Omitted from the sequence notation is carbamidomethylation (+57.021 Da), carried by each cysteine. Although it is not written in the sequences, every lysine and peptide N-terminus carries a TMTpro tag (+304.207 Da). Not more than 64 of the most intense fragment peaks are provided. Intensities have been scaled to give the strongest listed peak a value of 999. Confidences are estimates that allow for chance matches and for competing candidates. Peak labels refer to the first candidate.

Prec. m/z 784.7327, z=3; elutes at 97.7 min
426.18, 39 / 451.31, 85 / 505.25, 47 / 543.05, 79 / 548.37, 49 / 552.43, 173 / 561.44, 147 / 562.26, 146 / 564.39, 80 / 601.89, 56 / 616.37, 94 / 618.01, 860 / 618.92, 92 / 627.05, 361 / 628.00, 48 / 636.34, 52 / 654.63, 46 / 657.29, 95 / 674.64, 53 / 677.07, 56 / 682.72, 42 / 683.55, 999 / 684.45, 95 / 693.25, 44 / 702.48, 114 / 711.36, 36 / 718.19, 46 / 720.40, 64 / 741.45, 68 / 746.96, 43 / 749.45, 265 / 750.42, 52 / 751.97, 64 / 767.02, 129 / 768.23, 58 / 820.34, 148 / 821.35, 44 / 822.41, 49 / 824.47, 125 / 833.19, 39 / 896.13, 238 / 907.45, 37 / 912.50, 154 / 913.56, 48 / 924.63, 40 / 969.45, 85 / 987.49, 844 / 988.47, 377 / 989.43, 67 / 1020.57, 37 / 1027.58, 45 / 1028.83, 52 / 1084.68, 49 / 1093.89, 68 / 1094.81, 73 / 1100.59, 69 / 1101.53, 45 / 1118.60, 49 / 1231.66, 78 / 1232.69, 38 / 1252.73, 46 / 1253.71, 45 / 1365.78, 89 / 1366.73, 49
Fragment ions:
b_10²⁺	683.55
y_10	987.49
y_10 iso1	988.47
b_9²⁺	627.05
b_15²⁺	896.13
b_8²⁺	561.44
y_5	562.26
b_5	824.47
b_10	1365.78
y_10-H2O	969.45
y_12	1231.66
y_11	1100.59
b_10 iso1	1366.73
y_4	505.25
b_9	1252.73
b_9 iso1	1253.71
y_11 iso1	1101.53
b_16²⁺	924.63
y_12 iso1	1232.69
b_7	1020.57
Match: VEGSFPVTMLPGDGVGPELM(ox)
Match confidence: probable
Runners-up: VEGSFPVTMLPGDGVGP(ox)ELM (outside chance)
PTMs: oxidation on M20; Calculated mass: 2351.1714 Da; Precursor error: +2.1 ppm; Explained intensity: 49%; Bonds covered: 7 of 19; Protein: Isocitrate dehydrogenase [NAD] subunit beta, mitochondrial (IDH3B, O43837); Protein positions: 45-64; Residues the ladder does not order: V1-F5, P6-V7, P11-V15, P17-M20

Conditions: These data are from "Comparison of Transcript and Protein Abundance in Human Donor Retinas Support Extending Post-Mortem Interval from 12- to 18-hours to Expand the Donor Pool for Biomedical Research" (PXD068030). In terms of species, the sample is from Homo sapiens. Sample details: material: retina (macular punch inferior to fovea); mixed in multiplex: post-mortem interval 12 h and 18 h, 7 donors; fraction: high pH fraction 23% acetonitrile. Enzyme: trypsin. Fragment spectra were generated by CID and measured on Orbitrap Eclipse. Low-resolution MS/MS; allow 0.5 m/z on fragment masses.